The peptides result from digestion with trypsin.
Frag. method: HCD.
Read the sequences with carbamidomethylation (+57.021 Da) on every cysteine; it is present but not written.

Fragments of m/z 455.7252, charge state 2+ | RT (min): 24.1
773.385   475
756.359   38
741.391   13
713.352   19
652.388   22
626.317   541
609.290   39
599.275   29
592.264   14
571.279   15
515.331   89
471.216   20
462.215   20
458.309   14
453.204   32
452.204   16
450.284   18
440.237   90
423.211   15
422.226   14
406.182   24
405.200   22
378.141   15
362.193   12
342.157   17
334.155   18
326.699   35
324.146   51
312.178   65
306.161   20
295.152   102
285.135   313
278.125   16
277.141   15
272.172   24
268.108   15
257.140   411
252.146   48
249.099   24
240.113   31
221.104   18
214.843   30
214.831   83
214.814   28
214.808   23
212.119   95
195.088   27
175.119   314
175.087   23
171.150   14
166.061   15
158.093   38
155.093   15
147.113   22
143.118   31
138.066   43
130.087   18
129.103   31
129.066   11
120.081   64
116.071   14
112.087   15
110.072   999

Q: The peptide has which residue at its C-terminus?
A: Arginine (R).

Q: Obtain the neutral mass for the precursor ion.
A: 909.436 Da, calculated as (m/z − 1.00728) × 2.

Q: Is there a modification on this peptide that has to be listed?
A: Modified: yes (oxidation on M3).

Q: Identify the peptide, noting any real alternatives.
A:
1) HRM[Oxidation]GTHR 0.90

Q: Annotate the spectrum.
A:
m/z 110.072: immonium H
m/z 112.087: immonium R-NH3
m/z 158.093: y1-NH3+
m/z 175.119: y1+
m/z 277.141: b2-NH3+
m/z 295.152: y2-NH3+
m/z 312.178: y2+
m/z 462.215: RM[Oxidation]GT internal
m/z 571.279: a5+
m/z 599.275: b5+
m/z 756.359: y6-NH3+
m/z 773.385: y6+